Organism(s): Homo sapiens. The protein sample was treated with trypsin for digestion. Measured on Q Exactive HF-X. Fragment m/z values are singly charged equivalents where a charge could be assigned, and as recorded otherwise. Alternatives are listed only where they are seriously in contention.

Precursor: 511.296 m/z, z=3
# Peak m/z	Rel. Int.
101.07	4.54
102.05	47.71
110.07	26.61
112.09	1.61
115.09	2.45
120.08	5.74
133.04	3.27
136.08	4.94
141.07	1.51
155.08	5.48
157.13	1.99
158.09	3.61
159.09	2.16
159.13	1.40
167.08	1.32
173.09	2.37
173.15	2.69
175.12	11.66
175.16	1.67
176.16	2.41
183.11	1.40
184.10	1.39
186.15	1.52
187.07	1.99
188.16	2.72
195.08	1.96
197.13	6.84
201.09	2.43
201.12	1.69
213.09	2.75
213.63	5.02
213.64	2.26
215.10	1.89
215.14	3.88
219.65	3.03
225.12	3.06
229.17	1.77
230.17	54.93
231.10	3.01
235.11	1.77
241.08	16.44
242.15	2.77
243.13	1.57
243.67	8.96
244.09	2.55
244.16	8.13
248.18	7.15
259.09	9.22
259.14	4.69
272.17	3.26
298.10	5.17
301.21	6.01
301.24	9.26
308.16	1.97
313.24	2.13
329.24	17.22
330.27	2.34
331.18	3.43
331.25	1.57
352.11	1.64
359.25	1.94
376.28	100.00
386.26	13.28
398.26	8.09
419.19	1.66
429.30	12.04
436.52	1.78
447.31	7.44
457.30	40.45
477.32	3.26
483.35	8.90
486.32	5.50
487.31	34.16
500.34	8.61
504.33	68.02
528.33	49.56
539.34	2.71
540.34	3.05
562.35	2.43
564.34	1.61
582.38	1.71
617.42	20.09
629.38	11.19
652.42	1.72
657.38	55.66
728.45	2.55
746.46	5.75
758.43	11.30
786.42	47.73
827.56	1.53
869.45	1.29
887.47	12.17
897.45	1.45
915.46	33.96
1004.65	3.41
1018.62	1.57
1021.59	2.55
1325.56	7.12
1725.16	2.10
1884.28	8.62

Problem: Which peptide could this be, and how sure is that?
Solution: [+229.1629]-VGAAEEELQK[+229.1629] (99%)

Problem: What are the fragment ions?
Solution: 376.28: y(1); 504.33: y(2); 657.38: b(5); 230.17: tag ion; 528.33: b(4); 786.42: b(6); 102.05: E immonium; 457.30: b(3); 487.31: y(2)-NH3; 915.46: b(7); 617.42: y(3); 329.24: b(1); 241.08: EE-H2O internal; 386.26: b(2); 887.47: a(7); 429.30: a(3); 758.43: a(6); 629.38: a(5); 301.24: a(1); 259.09: EE internal; 500.34: a(4); 244.16: y(2)-NH3^2+; 746.46: y(4); 486.32: y(2)-H2O; 101.07: Q immonium; 215.14: EL-CO internal; 225.12: EL-H2O internal; 231.10: EE-CO internal; 242.15: LQ internal; 728.45: y(4)-H2O; 201.09: AE internal; 173.09: AE-CO internal; 359.25: y(1)-NH3; 243.13: EL internal; 897.45: b(7)-H2O

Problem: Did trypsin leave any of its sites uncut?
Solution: The peptide contains none.

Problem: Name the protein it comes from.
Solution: Ribosome-binding protein 1 (RRBP1, Q9P2E9), residues 1160 to 1169.